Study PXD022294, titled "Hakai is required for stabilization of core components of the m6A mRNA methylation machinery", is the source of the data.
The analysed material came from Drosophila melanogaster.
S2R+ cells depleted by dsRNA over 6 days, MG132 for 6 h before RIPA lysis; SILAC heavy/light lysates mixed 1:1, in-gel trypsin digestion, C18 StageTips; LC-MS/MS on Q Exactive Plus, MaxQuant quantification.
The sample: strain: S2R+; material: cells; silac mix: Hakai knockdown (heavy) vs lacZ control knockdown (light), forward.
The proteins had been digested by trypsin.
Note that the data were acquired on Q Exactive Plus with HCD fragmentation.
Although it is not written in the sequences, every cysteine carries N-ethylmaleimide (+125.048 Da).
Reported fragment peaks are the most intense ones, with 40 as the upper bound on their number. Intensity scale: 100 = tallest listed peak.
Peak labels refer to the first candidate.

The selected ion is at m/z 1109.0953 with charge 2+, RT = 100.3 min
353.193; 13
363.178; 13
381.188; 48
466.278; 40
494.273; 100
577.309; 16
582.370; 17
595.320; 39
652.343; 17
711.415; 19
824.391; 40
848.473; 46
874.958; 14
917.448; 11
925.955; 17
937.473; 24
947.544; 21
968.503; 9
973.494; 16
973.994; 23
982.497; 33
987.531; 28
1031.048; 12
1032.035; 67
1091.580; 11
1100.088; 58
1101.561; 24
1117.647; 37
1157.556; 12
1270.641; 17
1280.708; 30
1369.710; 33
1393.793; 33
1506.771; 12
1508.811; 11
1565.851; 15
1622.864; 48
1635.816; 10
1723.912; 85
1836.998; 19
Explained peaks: 582.370 is y5, 711.415 is y6, 848.473 is y7, 947.544 is y8, 1117.647 is y10, 1280.708 is y11, 1393.793 is y12, 1508.811 is y13, 1565.851 is y14, 1622.864 is y15, 1723.912 is y16, 1836.998 is y17, 987.531 is y18 2+, 1031.048 is y19 2+, 381.188 is b4, 494.273 is b5, 595.320 is b6, 652.343 is b7, 824.391 is b9, 937.473 is b10, 1157.556 is b12, 1270.641 is b13, 1369.710 is b14, 1506.771 is b15, 1635.816 is b16, 925.955 is b18 2+, 982.497 is b19 2+, 1032.035 is b20 2+, 363.178 is b4-H2O, 577.309 is b6-H2O, 917.448 is b18-NH3 2+, 973.494 is b19-H2O 2+, 973.994 is b19-NH3 2+, 353.193 is a4, 466.278 is a5, 1100.088 is p-H2O 2+
Possible identities:
1. VGSHITGGDLYGLVHENTLVK[+8.0142] | confident
Monoisotopic mass: 2216.1681 Da | Error: +3.6 ppm | Backbone bonds with an ion: 18 of 20 | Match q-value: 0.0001 | From protein: V-type proton ATPase catalytic subunit A isoform 2 (Vha68-2, Q27331) | Protein positions: 140-160 | Observed mass: 2216.176 Da | Order not shown by the fragments: V1-G2, N17-T18